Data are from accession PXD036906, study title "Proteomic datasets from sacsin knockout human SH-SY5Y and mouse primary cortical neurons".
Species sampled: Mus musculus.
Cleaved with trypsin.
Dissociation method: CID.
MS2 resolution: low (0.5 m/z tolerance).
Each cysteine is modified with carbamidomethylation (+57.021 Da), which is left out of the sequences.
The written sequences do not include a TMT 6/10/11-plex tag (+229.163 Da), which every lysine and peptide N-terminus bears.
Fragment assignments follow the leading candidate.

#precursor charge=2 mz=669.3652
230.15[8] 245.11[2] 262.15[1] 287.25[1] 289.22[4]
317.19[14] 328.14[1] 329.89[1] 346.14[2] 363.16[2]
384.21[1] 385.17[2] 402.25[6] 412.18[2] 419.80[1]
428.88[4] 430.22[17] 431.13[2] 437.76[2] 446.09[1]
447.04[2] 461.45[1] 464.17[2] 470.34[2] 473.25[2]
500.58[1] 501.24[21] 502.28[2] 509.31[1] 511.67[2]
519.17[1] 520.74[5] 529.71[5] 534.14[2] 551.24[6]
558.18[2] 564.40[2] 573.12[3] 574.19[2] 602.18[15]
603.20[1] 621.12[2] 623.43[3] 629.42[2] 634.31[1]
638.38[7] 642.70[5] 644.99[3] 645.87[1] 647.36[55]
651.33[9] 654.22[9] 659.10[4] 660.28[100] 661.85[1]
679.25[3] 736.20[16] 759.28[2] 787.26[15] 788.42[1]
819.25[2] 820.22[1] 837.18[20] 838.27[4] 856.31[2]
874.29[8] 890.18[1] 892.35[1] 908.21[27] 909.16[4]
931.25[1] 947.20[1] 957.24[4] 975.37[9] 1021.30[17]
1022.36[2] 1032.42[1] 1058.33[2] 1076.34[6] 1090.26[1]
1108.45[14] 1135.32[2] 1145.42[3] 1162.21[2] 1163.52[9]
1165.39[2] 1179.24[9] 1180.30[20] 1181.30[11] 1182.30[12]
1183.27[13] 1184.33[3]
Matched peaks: 660.28 precursor-H2O++, 908.21 y9, 501.24 b3, 837.18 y8, 1021.30 y10, 430.22 b2, 736.20 y7, 787.26 b6, 602.18 b4, 317.19 b1, 1163.52 b10, 975.37 b8, 874.29 b7, 1076.34 b9, 551.24 y5, 402.25 a2, 659.10 b5, 909.16 y9 isotope, 289.22 a1, 838.27 y8 isotope, 957.24 b8-H2O, 1145.42 b10-H2O, 679.25 y6, 473.25 a3, 412.18 b2-H2O, 346.14 y3-NH3, 464.17 y4, 1058.33 b9-H2O, 1022.36 y10 isotope, 534.14 y5-NH3, 431.13 b2 isotope, 502.28 b3 isotope, 603.20 b4 isotope, 788.42 b6 isotope
Peptide call: SLATGQSTTSR, 0.99
Modified residues: only the fixed ones; Formula: C51[13C]4H97N16[15N]O21; Monoisotopic mass: 1336.7149 Da; Matched intensity: 58%; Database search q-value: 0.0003; Source protein: Proline-rich protein 12 (Prr12, E9PYL2); Protein positions: 1769-1779; Measured neutral mass: 1336.716 Da; Stretches of unproven order: none